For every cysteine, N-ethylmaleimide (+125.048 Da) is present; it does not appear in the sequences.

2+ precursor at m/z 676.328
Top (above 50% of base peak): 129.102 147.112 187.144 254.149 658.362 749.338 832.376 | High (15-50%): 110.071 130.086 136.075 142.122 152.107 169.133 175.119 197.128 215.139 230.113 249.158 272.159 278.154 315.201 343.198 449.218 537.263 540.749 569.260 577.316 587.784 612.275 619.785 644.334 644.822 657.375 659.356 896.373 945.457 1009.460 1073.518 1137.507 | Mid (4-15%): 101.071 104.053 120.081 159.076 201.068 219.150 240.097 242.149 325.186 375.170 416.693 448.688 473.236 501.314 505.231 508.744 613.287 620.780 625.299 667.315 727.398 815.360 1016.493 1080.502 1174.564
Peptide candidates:
1. LTGAIM[Oxidation]HYGNMK (0.99)
Mods: oxidation on M6
Matched intensity: 76%
Bond coverage: 10 of 11
Precursor neutral mass: 1350.641 Da
Marked peaks: 147.11 [y1]; 278.15 [y2]; 449.22 [y4]; 612.28 [y5]; 749.34 [y6]; 375.17 [y6^2]; 896.37 [y7]; 448.69 [y7^2]; 1009.46 [y8]; 505.23 [y8^2]; 1080.50 [y9]; 540.75 [y9^2]; 1137.51 [y10]; 569.26 [y10^2]; 619.79 [y11^2]; 215.14 [b2]; 272.16 [b3]; 343.20 [b4]; 129.10 [y1-18]; 130.09 [y1-17]; 832.38 [y7-64]; 416.69 [y7-64^2]; 945.46 [y8-64]; 473.24 [y8-64^2]; 1016.49 [y9-64]; 1073.52 [y10-64]; 537.26 [y10-64^2]; 1174.56 [y11-64]; 587.78 [y11-64^2]; 197.13 [b2-18]; 254.15 [b3-18]; 325.19 [b4-18]; 187.14 [a2]; 315.20 [a4]; 667.32 [p-18^2]; 159.08 [int TG]; 230.11 [int TGA]; 242.15 [int GAI]; 104.05 [immonium M]; 110.07 [immonium H]; 136.08 [immonium Y]

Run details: The sample analysed here came from Rattus norvegicus. Sample details: material: cardiac mitochondria; treatment: ex vivo ischemia-reperfusion; medium: hyperglycemic Krebs-Henseleit buffer. Cleavage enzyme: trypsin. The instrument used was Q Exactive HF.